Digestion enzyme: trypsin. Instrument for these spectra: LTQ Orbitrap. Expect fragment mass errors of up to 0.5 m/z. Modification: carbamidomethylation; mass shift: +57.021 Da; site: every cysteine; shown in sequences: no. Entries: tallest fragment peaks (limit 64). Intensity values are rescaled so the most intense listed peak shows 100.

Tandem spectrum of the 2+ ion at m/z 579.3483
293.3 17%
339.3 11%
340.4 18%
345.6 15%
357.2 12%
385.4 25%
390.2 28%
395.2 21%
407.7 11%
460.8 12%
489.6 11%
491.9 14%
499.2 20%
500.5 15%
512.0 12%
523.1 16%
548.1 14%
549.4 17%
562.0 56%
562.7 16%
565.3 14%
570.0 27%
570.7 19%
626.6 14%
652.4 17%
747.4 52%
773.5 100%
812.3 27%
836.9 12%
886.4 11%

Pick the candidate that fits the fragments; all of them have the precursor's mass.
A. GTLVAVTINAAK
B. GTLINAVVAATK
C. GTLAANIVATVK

Choose B, GTLINAVVAATK.

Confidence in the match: firm, 99%
Ion assignments: 357.2 is a4; 385.4 is b4; 390.2 is y4; 499.2 is b5; 500.5 is y10 2+; 652.4 is b7-NH3; 773.5 is y8; 886.4 is y9